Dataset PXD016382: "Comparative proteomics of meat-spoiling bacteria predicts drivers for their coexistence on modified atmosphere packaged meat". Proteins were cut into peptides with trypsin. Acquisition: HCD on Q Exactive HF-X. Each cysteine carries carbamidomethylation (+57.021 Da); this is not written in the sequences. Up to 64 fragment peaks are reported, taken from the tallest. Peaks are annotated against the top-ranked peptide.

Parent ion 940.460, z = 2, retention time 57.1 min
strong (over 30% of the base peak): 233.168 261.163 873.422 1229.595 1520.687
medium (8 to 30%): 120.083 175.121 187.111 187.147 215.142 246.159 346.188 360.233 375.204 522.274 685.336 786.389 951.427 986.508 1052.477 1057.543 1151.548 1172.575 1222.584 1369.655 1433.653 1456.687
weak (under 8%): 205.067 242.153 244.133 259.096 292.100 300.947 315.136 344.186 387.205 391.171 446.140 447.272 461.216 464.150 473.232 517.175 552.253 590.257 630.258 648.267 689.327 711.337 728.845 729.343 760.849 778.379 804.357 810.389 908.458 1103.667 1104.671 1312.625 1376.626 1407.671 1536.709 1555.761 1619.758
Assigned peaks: 175.121 y1; 246.159 y2; 375.204 y3; 522.274 y4; 685.336 y5; 786.389 y6; 873.422 y7; 986.508 y8; 1057.543 y9; 1172.575 y10; 1229.595 y11; 1376.626 y12; 1433.653 y13; 1520.687 y14; 760.849 y14(2+); 1619.758 y15; 810.389 y15(2+); 261.163 b2; 360.233 b3; 1312.625 y12-CH4SO; 1369.655 y13-CH4SO; 1456.687 y14-CH4SO; 728.845 y14-CH4SO(2+); 1555.761 y15-CH4SO; 778.379 y15-CH4SO(2+); 233.168 a2; 908.458 prec-CH4SO(2+); 187.111 internal VS; 205.067 internal GM[+15.9949]; 244.133 internal VSG; 292.100 internal SGM[+15.9949]; 391.171 internal VSGM[+15.9949]; 120.083 F immonium; 729.343 y14-CH4SO(2+)+i
Hits:
- FLVSGM[+15.9949]GDALSTYFEAR - confident, 99%
PTMs: oxidation on M6
Bonds covered: 15 of 16
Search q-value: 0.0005
Protein match: Glycerol dehydrogenase (RAK27_13715, A0AAW9K559)
Protein positions: 162-178
Protein's organism: Carnobacterium maltaromaticum
Precursor neutral mass: 1878.905 Da
Likely co-fragmented peptide: TLEEGQAVTFDVEDGNR [z=2] - 215.142 b2; 344.186 b3; 346.188 y3; 461.216 y4; 473.232 b4; 590.257 y5; 689.327 y6; 804.357 y7; 951.427 y8; 1052.477 y9; 1151.548 y10; 1222.584 y11; 1407.671 y13; 1536.709 y14